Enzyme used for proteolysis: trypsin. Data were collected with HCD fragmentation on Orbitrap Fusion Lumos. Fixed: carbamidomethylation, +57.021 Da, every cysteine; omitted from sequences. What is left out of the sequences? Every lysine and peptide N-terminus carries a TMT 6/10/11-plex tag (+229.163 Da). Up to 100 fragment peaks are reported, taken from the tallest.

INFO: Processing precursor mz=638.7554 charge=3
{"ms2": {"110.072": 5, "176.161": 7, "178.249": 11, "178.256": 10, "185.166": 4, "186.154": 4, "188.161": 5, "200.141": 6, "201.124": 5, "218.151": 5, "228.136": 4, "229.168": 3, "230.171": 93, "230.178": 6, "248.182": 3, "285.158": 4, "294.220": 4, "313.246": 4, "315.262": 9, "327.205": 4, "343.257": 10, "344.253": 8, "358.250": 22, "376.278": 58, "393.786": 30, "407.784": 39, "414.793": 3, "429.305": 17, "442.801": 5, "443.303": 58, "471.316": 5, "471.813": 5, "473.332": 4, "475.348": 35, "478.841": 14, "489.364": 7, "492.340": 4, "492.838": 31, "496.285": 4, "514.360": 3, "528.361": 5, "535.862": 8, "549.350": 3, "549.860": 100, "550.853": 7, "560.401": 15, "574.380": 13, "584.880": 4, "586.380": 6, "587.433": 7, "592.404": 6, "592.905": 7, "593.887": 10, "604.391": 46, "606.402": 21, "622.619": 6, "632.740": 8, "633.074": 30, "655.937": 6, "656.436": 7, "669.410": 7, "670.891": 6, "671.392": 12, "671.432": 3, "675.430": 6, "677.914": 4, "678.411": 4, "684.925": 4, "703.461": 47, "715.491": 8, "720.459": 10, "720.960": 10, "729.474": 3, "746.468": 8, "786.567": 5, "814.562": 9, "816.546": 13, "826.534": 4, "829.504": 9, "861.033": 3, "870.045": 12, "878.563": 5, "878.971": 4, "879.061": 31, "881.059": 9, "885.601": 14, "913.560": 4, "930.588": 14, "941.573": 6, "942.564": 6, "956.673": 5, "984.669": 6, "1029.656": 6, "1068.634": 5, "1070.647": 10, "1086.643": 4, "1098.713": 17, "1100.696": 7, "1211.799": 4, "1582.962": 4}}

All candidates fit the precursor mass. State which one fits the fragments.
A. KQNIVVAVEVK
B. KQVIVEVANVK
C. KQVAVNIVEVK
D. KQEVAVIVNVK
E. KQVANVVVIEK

Choice C (KQVAVNIVEVK). The b and y ion matches total 13 for A, 11 for B, 25 for C, 8 for D and 15 for E.

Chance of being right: 99%
Annotated peaks:
m/z 200.141: int. QV-28
m/z 228.136: int. QV
m/z 230.171: cleaved tag
m/z 285.158: int. AVN
m/z 294.220: b1^2
m/z 327.205: int. VNI
m/z 358.250: b2^2
m/z 376.278: y1
m/z 407.784: b3^2
m/z 443.303: b4^2
m/z 475.348: y2
m/z 492.838: b5^2
m/z 549.860: b6^2
m/z 550.853: y8^2
m/z 586.380: y3-18
m/z 587.433: b1
m/z 604.391: y3
m/z 606.402: b7^2
m/z 633.074: precursor-17^3
m/z 655.937: b8^2
m/z 656.436: b8^2 13C
m/z 703.461: y4
m/z 715.491: b2
m/z 720.459: b9^2
m/z 720.960: b9^2 13C
m/z 786.567: a3
m/z 814.562: b3
m/z 816.546: y5
m/z 885.601: b4
m/z 913.560: y6-17
m/z 930.588: y6
m/z 956.673: a5
m/z 984.669: b5
m/z 1029.656: y7
m/z 1098.713: b6
m/z 1100.696: y8
m/z 1211.799: b7